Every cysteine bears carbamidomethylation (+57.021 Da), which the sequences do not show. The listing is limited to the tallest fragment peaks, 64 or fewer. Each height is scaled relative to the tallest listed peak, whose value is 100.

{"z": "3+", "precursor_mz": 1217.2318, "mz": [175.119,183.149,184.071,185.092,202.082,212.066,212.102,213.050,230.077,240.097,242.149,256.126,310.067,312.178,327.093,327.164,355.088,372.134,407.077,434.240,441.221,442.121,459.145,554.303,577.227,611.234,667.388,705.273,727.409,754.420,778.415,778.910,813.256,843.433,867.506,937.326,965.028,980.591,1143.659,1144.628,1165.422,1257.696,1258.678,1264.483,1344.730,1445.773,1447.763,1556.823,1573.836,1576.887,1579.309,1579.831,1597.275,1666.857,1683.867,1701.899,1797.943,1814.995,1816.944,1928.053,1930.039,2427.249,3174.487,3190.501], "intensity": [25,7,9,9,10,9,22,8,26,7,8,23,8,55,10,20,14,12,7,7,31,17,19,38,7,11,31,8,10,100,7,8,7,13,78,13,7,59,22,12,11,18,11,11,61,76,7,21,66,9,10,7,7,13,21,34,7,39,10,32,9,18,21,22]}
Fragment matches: 175.12 (y1) | 202.08 (a2) | 212.07 (b2-H2O) | 212.10 (internal PN) | 213.05 (b2-NH3) | 230.08 (b2) | 242.15 (internal LQ) | 312.18 (y2) | 327.09 (b3-NH3) | 372.13 (internal PNC) | 441.22 (y3) | 442.12 (b4-NH3) | 459.15 (b4) | 554.30 (y4) | 667.39 (y5) | 754.42 (y6) | 778.42 (y13-H2O^2+) | 778.91 (y13-NH3^2+) | 813.26 (b7-NH3) | 867.51 (y7) | 980.59 (y8) | 1143.66 (y9) | 1257.70 (y10) | 1344.73 (y11) | 1445.77 (y12) | 1556.82 (y13-NH3) | 1573.84 (y13) | 1683.87 (y14-H2O) | 1701.90 (y14) | 1797.94 (y15-NH3) | 1815.00 (y15) | 1928.05 (y16) | 2427.25 (y21) | 3174.49 (y27-NH3)
What it could be:
  NDNDPNCTYEGDNNVLLQQTSNYLLSLLEHR (prob. 0.99)
Calculated monoisotopic mass: 3648.6751 Da
Precursor mass error: -0.4 ppm
Backbone bonds with an ion: 19 of 30
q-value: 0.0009
Protein: Peroxisomal acyl-coenzyme A oxidase 3 (Acox3, A0A9J7EZI5)

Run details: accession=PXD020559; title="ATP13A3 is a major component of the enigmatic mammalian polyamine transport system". Biological source: Cricetulus griseus. Experimental condition: strain: CHO cells; material: cells; extract: membrane fraction. Digestion protease: trypsin. Measurements were performed with Q Exactive HF as the instrument. Peaks come from MaxQuant's processed lists, in which most multiply charged fragments are given as 1+.